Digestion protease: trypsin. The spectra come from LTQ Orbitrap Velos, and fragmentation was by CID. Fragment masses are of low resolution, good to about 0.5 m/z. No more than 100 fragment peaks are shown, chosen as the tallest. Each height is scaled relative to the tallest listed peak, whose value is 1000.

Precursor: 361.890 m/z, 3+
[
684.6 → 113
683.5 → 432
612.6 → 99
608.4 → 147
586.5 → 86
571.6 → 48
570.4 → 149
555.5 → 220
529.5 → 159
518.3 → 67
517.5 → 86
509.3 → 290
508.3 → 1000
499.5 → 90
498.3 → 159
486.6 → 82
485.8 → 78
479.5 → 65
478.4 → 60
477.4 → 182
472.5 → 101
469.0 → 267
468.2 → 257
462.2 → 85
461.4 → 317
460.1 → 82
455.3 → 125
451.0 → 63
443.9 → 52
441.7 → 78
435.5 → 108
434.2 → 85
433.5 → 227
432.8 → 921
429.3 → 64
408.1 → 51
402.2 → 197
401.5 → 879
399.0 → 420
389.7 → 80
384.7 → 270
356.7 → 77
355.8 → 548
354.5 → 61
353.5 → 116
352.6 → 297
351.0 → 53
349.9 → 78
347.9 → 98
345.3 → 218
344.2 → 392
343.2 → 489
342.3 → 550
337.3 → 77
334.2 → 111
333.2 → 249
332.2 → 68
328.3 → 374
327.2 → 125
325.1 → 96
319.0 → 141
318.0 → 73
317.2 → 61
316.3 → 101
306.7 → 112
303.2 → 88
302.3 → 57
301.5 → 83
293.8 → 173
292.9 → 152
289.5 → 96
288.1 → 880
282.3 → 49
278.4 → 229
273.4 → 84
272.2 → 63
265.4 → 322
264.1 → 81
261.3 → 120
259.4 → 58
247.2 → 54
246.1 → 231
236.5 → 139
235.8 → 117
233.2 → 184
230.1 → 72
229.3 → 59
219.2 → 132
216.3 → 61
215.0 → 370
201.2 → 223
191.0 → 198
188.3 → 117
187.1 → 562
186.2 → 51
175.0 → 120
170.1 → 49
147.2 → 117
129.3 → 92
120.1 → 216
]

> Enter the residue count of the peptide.
A total of 10 residues.

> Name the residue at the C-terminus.
Residue: arginine (R).

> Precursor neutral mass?
The m/z less the proton mass (1.00728), all multiplied by 3, is 1082.648 Da.

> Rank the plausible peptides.
LRDLGGAILR
Est. probability: 99%

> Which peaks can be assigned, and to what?
288.1 is y2, 401.5 is y3, 342.3 is b7²⁺, 683.5 is b7, 399.0 is b8²⁺, 265.4 is y5²⁺, 278.4 is b5²⁺, 293.8 is y6²⁺, 529.5 is y5, 498.3 is b4, 455.3 is b9²⁺ or y4-NH3, 175.0 is y1, 684.6 is b7 M+1, 306.7 is b6²⁺, 472.5 is y4, 586.5 is y6, 485.8 is y9²⁺

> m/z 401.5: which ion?
Ion y3 is the peak at m/z 401.5: the last 3 residues (ILR), charge 1+.

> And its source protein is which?
Bromodomain and PHD finger-containing protein 3 (BRPF3, Q9ULD4), residues 682 to 691.